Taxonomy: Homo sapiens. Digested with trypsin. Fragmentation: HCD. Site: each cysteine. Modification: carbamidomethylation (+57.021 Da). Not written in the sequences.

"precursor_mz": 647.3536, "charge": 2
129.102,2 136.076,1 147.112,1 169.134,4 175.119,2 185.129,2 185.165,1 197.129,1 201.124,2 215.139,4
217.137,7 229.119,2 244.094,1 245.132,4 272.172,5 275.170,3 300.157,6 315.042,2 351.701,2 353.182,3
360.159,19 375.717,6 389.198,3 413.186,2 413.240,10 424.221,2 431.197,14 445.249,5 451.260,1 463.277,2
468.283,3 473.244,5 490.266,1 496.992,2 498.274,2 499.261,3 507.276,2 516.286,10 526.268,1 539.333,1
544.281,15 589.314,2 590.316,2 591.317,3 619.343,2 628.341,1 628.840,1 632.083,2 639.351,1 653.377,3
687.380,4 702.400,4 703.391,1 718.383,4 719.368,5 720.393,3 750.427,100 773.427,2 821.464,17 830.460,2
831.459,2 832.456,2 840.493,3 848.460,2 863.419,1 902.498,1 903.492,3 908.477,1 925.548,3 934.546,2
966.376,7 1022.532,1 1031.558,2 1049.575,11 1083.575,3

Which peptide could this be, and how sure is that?
LMDLAPGGPGLPR - firm, 99%

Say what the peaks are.
175.119	y1
185.129	LA internal
201.124	DL-CO internal
217.137	a2
229.119	DL internal
245.132	b2
272.172	y2
300.157	DLA internal
360.159	b3
375.717	y8^2+
431.197	MDLA internal
445.249	a4
473.244	b4
516.286	y11-H2O^2+
526.268	b5-H2O
539.333	y5
544.281	b5
653.377	y7
750.427	y8
821.464	y9
934.546	y10
1022.532	b11
1031.558	y11-H2O
1049.575	y11

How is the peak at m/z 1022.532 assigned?
m/z 1022.532 is due to b11, that is, the first 11 residues (LMDLAPGGPGL), charge 1+.

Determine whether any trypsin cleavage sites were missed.
Zero missed sites.

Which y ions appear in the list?
y1, y2, y5, y7, y8, y9, y10 and y11.